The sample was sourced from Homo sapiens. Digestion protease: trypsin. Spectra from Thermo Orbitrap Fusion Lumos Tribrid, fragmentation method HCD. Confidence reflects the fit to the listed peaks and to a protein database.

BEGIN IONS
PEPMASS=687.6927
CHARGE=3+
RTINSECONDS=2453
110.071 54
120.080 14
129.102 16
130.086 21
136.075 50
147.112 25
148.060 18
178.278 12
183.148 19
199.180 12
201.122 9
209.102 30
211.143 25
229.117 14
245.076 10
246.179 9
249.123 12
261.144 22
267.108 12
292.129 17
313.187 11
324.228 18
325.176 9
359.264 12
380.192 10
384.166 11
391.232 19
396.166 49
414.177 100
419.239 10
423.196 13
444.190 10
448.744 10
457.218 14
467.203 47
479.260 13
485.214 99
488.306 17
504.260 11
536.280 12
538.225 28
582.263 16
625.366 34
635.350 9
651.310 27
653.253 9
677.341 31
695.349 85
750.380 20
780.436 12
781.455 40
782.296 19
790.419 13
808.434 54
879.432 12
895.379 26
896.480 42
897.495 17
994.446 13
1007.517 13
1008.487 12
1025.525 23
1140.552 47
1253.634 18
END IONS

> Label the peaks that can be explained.
110.071: imm H
120.080: imm F
129.102: y1-H2O
130.086: y1-NH3
147.112: y1
183.148: int. PL-CO
201.122: int. ID-CO
209.102: int. HA
211.143: int. PL
229.117: int. ID
245.076: int. DE
246.179: y2
249.123: a2
267.108: int. HE
313.187: y5++
324.228: int. PLI
359.264: y3
380.192: int. HEL
391.232: y7++
396.166: b3-H2O
414.177: b3
419.239: int. HAPL
423.196: int. GVHE
448.744: y8++
457.218: a4
467.203: b4-H2O
479.260: int. VHEL
485.214: b4
488.306: y4
504.260: y9-H2O++
582.263: b5
625.366: y5
677.341: b6-H2O
695.349: b6
780.436: a7
781.455: y7
790.419: b7-H2O
808.434: b7
896.480: y8
1007.517: y9-H2O
1025.525: y9
1140.552: y10
1253.634: y11

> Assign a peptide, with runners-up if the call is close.
EFHAPLIIDEN(deam)GVHELVK
Conf.: 99%

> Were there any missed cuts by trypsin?
None.

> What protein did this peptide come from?
UDP-N-acetylhexosamine pyrophosphorylase (UAP1, Q16222), residues 502 to 519.

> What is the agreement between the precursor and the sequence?
The computed m/z is 687.6932; the error is therefore -0.8 ppm.

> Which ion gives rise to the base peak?
What appears at m/z 414.177 is b3, namely the first 3 residues (EFH), charge 1+.